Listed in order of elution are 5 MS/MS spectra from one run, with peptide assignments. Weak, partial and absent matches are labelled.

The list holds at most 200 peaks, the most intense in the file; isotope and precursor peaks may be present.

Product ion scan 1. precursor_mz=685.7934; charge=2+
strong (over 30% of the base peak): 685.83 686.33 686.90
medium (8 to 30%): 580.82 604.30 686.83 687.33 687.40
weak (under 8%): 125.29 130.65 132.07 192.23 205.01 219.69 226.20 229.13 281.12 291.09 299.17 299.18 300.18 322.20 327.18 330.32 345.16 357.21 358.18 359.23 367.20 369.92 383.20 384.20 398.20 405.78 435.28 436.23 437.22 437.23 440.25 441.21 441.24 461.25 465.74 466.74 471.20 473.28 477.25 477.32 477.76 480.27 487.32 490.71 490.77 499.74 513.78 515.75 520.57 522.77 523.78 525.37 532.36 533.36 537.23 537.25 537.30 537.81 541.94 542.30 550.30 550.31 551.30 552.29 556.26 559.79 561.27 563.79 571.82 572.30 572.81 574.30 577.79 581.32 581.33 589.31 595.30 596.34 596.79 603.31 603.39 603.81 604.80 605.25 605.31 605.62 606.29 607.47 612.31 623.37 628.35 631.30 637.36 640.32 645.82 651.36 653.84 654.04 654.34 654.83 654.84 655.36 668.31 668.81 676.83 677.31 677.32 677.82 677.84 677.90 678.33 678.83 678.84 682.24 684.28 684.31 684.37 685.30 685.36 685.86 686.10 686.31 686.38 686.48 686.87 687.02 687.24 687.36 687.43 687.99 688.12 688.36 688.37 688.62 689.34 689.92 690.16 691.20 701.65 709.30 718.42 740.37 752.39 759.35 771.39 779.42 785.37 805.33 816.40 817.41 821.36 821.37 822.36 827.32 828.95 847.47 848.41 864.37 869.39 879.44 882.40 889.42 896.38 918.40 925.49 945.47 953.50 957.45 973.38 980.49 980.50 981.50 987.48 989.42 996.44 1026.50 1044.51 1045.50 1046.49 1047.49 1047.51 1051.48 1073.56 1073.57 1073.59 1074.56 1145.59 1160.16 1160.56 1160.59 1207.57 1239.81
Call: YYGGNEHIDRM[+15.9949] (near certain)
Protein match: Serine hydroxymethyltransferase, cytosolic (SHM2, P37291); Position in protein: 73-83
Peak annotations:
m/z 604.30: y10^2
m/z 537.30: b5-H2O
m/z 522.77: y9^2
m/z 299.18: a2
m/z 676.83: precursor-H2O^2
m/z 384.20: b3
m/z 322.20: y2
m/z 816.40: y6
m/z 437.22: y3
m/z 465.74: y7^2
m/z 441.21: b4
m/z 327.18: b2
m/z 550.31: y4
m/z 1044.51: y9
m/z 821.36: b7
m/z 817.41: y6 isotope
m/z 1045.50: y9 isotope
m/z 1207.57: y10
m/z 987.48: y8
m/z 1026.50: y9-H2O

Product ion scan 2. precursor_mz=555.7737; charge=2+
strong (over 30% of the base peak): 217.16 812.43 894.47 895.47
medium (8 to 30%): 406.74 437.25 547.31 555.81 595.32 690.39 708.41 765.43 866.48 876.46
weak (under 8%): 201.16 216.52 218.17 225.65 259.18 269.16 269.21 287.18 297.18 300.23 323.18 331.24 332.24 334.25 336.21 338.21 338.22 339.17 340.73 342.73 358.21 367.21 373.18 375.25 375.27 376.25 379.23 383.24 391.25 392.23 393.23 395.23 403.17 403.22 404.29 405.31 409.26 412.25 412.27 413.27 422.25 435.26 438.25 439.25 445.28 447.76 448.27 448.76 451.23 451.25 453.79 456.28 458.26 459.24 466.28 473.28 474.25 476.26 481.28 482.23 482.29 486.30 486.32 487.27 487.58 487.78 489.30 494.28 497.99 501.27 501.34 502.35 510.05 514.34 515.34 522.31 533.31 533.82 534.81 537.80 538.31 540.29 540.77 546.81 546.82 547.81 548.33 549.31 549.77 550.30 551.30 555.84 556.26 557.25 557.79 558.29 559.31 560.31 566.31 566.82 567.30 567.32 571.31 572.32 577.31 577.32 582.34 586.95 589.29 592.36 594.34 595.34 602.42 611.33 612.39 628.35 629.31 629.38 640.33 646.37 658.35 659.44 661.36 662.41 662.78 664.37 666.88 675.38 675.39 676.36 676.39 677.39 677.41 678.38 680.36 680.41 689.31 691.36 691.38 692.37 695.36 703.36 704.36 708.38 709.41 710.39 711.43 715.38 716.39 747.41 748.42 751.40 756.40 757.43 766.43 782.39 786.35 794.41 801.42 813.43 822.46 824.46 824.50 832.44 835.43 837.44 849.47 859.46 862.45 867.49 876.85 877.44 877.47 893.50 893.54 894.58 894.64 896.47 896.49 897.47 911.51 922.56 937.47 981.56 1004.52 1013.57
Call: EGLHGTLGEPT (near certain)
Protein match: Aminopeptidase Y (APE3, P37302); Position in protein: 241-251
Peak annotations:
m/z 894.47: b9
m/z 217.16: y2
m/z 437.25: b4
m/z 765.43: b8
m/z 708.41: b7
m/z 595.32: b6
m/z 876.46: b9-H2O
m/z 690.39: b7-H2O
m/z 866.48: a9
m/z 747.41: b8-H2O
m/z 766.43: b8 isotope
m/z 438.25: b4 isotope
m/z 709.41: b7 isotope
m/z 748.42: b8-H2O isotope
m/z 300.23: b3
m/z 409.26: a4
m/z 403.17: y4
m/z 494.28: b5
m/z 577.31: b6-H2O
m/z 691.36: b7-H2O isotope

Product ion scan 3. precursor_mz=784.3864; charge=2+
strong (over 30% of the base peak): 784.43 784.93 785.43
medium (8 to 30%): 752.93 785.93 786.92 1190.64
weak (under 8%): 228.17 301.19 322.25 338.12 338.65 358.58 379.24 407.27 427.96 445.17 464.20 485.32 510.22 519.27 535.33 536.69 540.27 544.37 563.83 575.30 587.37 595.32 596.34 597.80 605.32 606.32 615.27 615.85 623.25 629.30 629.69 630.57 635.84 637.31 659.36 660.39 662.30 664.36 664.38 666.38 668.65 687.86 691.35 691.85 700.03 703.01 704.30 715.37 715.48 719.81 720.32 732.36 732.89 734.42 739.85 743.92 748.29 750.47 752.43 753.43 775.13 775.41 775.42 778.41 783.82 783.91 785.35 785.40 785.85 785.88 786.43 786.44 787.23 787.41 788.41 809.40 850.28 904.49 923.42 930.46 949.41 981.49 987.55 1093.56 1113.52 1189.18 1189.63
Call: SYKPEEGIEQLM[+15.9949]K (near certain)
Protein match: Myosin tail region-interacting protein MTI1 (BBC1, P47068); Position in protein: 1053-1065
Peak annotations:
m/z 379.24: b3
m/z 775.42: precursor-H2O^2
m/z 664.36: y5
m/z 1189.63: y10
m/z 734.42: b6
m/z 605.32: b5
m/z 535.33: y4
m/z 904.49: b8
m/z 587.37: b5-H2O
m/z 595.32: y10^2
m/z 407.27: y3

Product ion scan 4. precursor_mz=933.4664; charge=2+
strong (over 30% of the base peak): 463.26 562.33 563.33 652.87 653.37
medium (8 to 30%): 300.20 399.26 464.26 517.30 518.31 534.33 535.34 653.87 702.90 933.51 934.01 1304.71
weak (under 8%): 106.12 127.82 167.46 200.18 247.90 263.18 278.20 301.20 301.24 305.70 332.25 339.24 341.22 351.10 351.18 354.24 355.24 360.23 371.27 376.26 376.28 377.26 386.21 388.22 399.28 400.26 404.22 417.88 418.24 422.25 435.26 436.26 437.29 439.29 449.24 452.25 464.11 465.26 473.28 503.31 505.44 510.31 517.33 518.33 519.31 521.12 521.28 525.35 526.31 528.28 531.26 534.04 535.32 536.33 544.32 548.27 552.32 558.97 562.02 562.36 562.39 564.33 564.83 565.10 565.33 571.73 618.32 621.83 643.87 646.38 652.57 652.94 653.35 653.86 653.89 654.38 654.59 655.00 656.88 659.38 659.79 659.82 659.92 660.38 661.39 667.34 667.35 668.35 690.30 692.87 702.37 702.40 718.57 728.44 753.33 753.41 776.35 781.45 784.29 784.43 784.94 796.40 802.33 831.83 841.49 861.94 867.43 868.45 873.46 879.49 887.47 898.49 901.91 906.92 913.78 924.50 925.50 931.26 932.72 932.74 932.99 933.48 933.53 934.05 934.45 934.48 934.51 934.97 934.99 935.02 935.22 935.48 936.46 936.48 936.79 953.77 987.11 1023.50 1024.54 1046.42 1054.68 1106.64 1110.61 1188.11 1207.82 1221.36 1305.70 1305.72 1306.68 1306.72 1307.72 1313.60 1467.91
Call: GELYVPPSGSVIDDYVR (toss-up)
Peak annotations:
m/z 562.33: b5
m/z 652.87: y12^2
m/z 463.26: b4
m/z 534.33: a5 or y4-H2O
m/z 300.20: b3
m/z 1304.71: y12
m/z 702.40: y13^2
m/z 435.26: a4
m/z 1305.70: y12 isotope
m/z 659.38: b6
m/z 552.32: y4
m/z 667.34: y5
m/z 464.11: b4 isotope

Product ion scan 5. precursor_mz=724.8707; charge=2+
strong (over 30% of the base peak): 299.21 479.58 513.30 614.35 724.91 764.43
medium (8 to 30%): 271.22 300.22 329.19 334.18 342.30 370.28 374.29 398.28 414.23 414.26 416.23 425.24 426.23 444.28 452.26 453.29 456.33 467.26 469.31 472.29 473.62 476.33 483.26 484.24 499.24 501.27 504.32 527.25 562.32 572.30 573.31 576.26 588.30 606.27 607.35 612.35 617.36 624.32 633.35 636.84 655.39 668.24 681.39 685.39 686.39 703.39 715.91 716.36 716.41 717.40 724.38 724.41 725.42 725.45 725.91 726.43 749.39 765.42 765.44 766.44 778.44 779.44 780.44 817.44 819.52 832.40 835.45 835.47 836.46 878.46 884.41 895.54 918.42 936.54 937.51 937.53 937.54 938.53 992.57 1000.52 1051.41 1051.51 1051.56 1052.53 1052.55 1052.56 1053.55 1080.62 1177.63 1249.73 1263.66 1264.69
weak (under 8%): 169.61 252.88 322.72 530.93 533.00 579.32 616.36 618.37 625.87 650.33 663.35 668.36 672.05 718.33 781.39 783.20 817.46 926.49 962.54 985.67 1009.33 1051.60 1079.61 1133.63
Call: AINVDTAFEEIAR (near certain)
Protein match: Ypt/Rab-type GTPase YPT7 (YPT7, P32939); Position in protein: 162-174
Peak annotations:
m/z 764.43: y6
m/z 299.21: b3
m/z 513.30: b5
m/z 614.35: b6
m/z 370.28: a4
m/z 617.36: y5
m/z 765.42: y6 isotope
m/z 835.47: y7
m/z 1051.41: y9
m/z 398.28: b4
m/z 271.22: a3
m/z 685.39: b7
m/z 936.54: y8
m/z 832.40: b8
m/z 715.91: precursor-H2O^2
m/z 668.36: b7-NH3
m/z 618.37: y5 isotope
m/z 817.46: y7-H2O
m/z 1133.63: y10-NH3

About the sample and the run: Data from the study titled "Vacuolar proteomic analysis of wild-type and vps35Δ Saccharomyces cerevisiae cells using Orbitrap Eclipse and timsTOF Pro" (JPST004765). The sample was obtained from Saccharomyces cerevisiae. The sample: strain: BY4741; material: isolated vacuoles; genotype: wild type; time: stationary phase. Cleaved with trypsin. Low-resolution MS/MS; allow 0.5 m/z on fragment masses.